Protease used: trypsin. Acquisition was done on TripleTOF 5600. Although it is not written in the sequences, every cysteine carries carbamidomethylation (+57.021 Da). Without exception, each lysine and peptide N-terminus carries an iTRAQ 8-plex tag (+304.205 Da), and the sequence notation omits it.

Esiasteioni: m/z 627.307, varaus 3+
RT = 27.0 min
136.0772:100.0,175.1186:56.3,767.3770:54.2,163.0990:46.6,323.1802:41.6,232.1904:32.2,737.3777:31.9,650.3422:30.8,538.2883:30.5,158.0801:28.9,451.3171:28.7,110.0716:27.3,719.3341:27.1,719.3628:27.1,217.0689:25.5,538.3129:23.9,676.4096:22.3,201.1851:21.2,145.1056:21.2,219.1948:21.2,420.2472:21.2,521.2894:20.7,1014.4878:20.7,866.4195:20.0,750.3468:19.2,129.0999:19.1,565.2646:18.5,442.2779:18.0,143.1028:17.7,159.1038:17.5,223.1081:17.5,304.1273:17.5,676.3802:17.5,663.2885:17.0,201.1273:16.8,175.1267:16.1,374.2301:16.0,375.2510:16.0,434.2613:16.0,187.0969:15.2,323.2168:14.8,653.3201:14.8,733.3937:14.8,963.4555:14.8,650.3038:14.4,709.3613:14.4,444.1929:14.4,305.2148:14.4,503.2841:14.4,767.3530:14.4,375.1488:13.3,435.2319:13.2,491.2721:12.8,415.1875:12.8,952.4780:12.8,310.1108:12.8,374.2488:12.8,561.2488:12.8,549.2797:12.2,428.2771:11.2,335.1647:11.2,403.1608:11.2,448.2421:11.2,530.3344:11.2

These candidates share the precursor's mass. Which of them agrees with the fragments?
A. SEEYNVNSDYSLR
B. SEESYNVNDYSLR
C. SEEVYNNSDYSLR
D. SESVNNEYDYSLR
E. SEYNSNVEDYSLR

Answer: B, SEESYNVNDYSLR. Ion types: b and y; matched: 5 for A, 8 for B, 5 for C, 4 for D and 4 for E.

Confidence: 99%
Peak assignments:
m/z 175.1186: y1
m/z 538.2883: y4
m/z 653.3201: y5
m/z 767.3770: y6
m/z 866.4195: y7
m/z 521.2894: b2
m/z 650.3422: b3
m/z 1014.4878: b6
m/z 750.3468: y6-NH3
m/z 963.4555: y8-NH3
m/z 503.2841: b2-H2O
m/z 719.3628: b4-H2O
m/z 136.0772: imm(Y)
m/z 305.2148: whole tag